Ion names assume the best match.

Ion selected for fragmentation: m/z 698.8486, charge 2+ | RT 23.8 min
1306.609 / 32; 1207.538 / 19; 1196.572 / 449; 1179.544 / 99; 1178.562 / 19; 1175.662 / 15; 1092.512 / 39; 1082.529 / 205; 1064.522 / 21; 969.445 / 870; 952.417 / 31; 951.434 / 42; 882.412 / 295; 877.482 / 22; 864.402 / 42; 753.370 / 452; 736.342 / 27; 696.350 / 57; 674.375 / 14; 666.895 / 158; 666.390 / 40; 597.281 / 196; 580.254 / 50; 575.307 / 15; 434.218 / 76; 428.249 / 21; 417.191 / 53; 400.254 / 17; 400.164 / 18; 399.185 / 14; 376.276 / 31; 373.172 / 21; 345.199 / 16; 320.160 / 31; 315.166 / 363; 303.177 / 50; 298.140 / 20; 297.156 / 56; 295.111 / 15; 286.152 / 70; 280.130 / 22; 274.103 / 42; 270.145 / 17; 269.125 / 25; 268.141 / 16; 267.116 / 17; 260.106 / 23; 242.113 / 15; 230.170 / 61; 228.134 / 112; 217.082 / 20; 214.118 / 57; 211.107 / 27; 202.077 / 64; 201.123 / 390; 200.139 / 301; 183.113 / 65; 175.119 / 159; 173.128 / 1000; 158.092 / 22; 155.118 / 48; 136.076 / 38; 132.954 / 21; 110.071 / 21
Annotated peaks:
173.128,a2
969.445,y8
753.370,y6
1196.572,y10
201.123,b2
315.166,b3
200.139,internal-NL-CO
882.412,y7
1082.529,y9
597.281,y4
175.119,y1
228.134,internal-NL
1179.544,y10-NH3
434.218,y3
286.152,y2-NH3
183.113,b2-H2O
696.350,y5
214.118,internal-VN
297.156,b3-H2O
417.191,y3-NH3
580.254,y4-NH3
303.177,y2
274.103,internal-SEG
951.434,y8-H2O
864.402,y7-H2O
136.076,imm. Y
952.417,y8-NH3
320.160,internal-GVY
736.342,y6-NH3
260.106,internal-MQ
158.092,y1-NH3
373.172,internal-SEGV
1064.522,y9-H2O
428.249,b4
298.140,b3-NH3
217.082,internal-SE
1178.562,y10-H2O
400.254,a4
267.116,internal-YM-CO
295.111,internal-YM
Possible identities:
* TVNLSEGVYMQR (prob. 99%)
Formula: C59H97N17O20S
Intensity explained: 88%
Backbone bonds with an ion: 10 of 11
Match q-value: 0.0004
Measured neutral mass: 1395.683 Da
Stretches of unproven order: T1-V2

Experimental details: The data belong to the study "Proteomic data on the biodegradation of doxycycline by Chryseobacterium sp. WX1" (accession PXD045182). The specimen is from Chryseobacterium sp. P567. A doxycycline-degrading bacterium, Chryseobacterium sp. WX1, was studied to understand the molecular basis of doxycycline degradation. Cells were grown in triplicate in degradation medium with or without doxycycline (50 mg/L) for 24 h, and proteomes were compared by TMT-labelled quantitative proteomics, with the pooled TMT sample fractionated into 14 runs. Experimental condition: strain: WX1; material: cells; time: 24 h; medium: doxycycline degradation medium. The digesting enzyme was trypsin. Mass spectrometer Orbitrap Exploris 480, fragmentation HCD.